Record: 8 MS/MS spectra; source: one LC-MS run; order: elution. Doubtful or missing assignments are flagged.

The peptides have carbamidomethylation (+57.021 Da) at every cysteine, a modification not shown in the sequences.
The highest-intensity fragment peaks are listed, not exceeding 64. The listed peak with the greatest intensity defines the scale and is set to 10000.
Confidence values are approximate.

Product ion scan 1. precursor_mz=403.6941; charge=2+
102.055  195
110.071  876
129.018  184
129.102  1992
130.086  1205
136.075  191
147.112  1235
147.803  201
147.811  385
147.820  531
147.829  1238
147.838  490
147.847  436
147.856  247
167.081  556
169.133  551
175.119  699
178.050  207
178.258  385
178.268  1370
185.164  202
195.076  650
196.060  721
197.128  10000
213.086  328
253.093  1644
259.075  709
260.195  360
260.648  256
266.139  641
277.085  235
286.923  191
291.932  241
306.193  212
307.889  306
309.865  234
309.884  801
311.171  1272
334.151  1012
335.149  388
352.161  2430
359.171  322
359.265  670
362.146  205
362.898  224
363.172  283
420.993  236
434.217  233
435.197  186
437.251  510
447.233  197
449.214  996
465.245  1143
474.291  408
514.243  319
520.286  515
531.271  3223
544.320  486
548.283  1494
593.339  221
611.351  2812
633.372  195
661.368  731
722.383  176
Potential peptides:
  TSSPMQR [more likely than not, 70%]
What each peak is: 175.12 y1 | 266.14 y4^2+ | 434.22 y3 | 514.24 y4-NH3 | 531.27 y4

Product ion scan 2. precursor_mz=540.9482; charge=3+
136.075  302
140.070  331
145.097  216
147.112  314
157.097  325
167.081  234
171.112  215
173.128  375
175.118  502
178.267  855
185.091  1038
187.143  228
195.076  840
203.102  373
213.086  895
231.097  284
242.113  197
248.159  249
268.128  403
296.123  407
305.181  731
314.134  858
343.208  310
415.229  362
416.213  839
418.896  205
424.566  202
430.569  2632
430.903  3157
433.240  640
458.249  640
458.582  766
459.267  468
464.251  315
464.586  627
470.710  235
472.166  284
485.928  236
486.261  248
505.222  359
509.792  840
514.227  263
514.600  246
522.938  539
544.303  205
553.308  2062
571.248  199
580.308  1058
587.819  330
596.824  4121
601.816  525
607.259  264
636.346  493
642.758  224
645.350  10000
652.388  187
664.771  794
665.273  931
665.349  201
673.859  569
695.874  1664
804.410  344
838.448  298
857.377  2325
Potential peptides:
  ETTPSSTFTGIRPAR [almost certain, 99%]
Bond coverage: 8 of 14 | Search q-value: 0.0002 | From protein: Oxidation resistance protein 1 (OXR1, A0A096NYI7) | Order not fixed by the main ion series: E1-T2, F8-R12, P13-A14
What each peak is: 157.10 int. PS-CO | 167.08 int. PS-H2O | 171.11 int. GI | 175.12 y1 | 185.09 int. PS | 203.10 a2 | 213.09 b2-H2O | 231.10 b2 | 314.13 b3-H2O | 343.21 y3 | 430.57 y12^3+ | 430.90 y12^3+ isotope | 459.27 y8^2+ | 464.25 y13^3+ | 509.79 y9^2+ | 544.30 y10-H2O^2+ | 553.31 y10^2+ | 587.82 y11-H2O^2+ | 596.82 y11^2+ | 636.35 y12-H2O^2+ | 645.35 y12^2+ | 652.39 y6-NH3 | 695.87 y13^2+

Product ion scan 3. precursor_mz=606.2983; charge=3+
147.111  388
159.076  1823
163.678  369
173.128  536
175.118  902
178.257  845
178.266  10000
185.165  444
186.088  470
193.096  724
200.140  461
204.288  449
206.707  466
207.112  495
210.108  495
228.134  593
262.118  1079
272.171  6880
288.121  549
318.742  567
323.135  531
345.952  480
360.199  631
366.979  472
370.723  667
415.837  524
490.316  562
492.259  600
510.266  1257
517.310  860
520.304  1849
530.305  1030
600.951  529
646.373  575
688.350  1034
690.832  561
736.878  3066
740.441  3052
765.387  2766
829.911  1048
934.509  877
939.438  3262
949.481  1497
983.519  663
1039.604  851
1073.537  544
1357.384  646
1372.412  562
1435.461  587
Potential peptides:
  SAEGPGGLEPGLEEYRR [highly likely, 90%]
Bond coverage: 6 of 16 | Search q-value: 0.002 | From protein: Family with sequence similarity 171 member A2 (FAM171A2, A0A8I5NYV6) | Order not fixed by the main ion series: S1-A2, G6-E9, P10-R16
What each peak is: 159.08 b2 | 175.12 y1 | 228.13 int. GGL | 288.12 b3 | 510.27 y8^2+ | 688.35 y12^2+ | 736.88 y13^2+ | 765.39 y14^2+ | 829.91 y15^2+

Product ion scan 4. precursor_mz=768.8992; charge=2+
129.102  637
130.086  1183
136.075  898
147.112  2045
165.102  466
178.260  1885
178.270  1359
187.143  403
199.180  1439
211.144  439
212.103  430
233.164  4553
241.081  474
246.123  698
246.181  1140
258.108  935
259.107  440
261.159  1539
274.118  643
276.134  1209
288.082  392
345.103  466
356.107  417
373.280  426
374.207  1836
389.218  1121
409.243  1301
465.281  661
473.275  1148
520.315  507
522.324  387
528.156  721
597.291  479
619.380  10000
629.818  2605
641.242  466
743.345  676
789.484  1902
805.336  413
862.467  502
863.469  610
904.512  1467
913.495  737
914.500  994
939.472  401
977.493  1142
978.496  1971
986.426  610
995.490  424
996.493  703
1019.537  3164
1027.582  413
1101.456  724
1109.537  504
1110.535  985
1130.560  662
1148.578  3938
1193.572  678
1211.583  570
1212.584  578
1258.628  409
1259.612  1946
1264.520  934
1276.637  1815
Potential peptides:
  LFQEDDGIPLYVK [almost certain, 99%]
Bond coverage: 11 of 12 | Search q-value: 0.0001 | From protein: Cytochrome c oxidase subunit 7A2, mitochondrial (A0A8I5R2I8) | Order not fixed by the main ion series: L1-F2
What each peak is: 129.10 y1-H2O | 130.09 y1-NH3 | 136.08 Imm-Y | 147.11 y1 | 211.14 int. IP | 233.16 a2 | 246.18 y2 | 258.11 int. QE | 261.16 b2 | 276.13 int. FQ | 288.08 int. DDG | 374.21 int. PLY | 389.22 b3 | 409.24 y3 | 473.28 int. PLYV | 522.32 y4 | 619.38 y5 | 629.82 y11-H2O^2+ | 789.48 y7 | 805.34 b7 | 904.51 y8 | 1019.54 y9 | 1110.54 b10-H2O | 1130.56 y10-H2O | 1148.58 y10 | 1258.63 y11-H2O | 1259.61 y11-NH3 | 1276.64 y11

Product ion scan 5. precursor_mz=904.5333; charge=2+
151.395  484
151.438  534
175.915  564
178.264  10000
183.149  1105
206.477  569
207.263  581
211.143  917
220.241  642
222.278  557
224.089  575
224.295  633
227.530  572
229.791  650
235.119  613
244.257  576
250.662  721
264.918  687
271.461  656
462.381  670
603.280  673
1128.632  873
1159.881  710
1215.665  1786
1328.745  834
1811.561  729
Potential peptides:
  VAVPLLSSGGQVAVLELR [about even, 60%]
What each peak is: 1128.63 y11 | 1215.67 y12 | 1328.75 y13

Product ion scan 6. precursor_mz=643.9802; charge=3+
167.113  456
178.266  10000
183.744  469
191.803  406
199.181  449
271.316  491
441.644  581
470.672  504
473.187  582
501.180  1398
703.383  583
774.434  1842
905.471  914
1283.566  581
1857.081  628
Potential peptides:
  FSLSCSETLMGELGSIAK [about even, 60%]
What each peak is: 774.43 y8 | 905.47 y9

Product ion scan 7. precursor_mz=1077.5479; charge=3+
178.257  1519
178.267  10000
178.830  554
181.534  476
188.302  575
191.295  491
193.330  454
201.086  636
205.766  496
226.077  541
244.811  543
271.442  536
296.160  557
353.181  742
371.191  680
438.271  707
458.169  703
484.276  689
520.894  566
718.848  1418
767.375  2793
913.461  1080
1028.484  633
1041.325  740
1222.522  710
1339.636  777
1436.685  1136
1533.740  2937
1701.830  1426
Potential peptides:
  EALGIIGDISTATVSTPAPPPVDDSWIQHSR [highly likely, 90%]
Bond coverage: 9 of 30 | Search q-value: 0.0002 | From protein: Dynamin-3 (DNM3, A0A8I5R9K4) | Order not fixed by the main ion series: E1-A2, L3-G4, I6-T16, P17-A18, P21-D23, S25-R31
What each peak is: 201.09 b2 | 296.16 b3-H2O | 353.18 b4-H2O | 371.19 b4 | 484.28 b5 | 718.85 y12^2+ | 767.38 y13^2+ | 913.46 y7 | 1028.48 y8 | 1339.64 y11 | 1436.69 y12 | 1533.74 y13 | 1701.83 y15

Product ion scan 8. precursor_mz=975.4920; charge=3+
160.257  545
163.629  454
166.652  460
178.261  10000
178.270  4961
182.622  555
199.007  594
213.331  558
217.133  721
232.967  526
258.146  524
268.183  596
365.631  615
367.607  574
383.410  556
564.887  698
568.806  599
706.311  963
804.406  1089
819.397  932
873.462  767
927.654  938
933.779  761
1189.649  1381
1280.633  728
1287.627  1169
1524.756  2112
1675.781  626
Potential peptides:
  DGIEPGHIPGTVNIPFTDFLTQEGLEK [highly likely, 90%]
Bond coverage: 6 of 26 | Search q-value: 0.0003 | From protein: Sulfurtransferase (MPST, A0A096NJU6) | Order not fixed by the main ion series: D1-H7, P9-N13, P15-F16, T17-L20, T21-K27
What each peak is: 258.15 a3 | 706.31 b7 | 804.41 y7 | 819.40 b8 | 1280.63 y11 | 1287.63 b13 | 1524.76 y13

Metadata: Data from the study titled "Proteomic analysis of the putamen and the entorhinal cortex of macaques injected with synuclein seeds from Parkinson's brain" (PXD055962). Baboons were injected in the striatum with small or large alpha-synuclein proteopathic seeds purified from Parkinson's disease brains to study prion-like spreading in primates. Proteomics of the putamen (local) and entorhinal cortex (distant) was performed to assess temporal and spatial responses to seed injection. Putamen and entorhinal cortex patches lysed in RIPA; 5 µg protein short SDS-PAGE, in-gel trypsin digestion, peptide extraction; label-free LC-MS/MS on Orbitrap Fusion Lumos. Sample details: organism: Papio (baboon). Proteolysis: trypsin. How were the spectra acquired? On Orbitrap Fusion Lumos, using HCD.